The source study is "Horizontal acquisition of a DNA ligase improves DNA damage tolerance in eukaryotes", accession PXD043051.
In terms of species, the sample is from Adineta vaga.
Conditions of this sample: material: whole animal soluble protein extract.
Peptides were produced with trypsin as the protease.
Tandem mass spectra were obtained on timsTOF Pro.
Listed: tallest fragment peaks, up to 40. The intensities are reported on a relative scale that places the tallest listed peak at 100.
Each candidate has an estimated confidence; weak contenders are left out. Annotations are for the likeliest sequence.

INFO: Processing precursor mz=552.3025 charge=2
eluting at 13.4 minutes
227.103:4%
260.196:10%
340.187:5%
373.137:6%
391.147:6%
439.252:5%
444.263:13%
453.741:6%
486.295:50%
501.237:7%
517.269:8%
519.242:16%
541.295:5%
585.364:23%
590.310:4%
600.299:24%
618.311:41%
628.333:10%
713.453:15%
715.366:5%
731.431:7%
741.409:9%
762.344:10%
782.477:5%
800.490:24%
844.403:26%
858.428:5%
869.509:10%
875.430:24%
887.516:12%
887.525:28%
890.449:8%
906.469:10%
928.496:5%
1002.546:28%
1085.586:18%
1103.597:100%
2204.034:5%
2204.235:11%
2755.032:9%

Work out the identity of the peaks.
227.103 internal PE
260.196 y2
340.187 internal PEI
373.137 b4-18
391.147 b4
444.263 y8^2
486.295 y4
501.237 b5-18
519.242 b5
585.364 y5
600.299 b6-18
618.311 b6
713.453 y6
715.366 b7
782.477 y7-18
800.490 y7
844.403 b8
869.509 y8-18
887.516 y8
1002.546 y9
1103.597 prec

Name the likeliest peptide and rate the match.
TDSSKVPEIK (very high)

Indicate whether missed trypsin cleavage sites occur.
1 (after K5).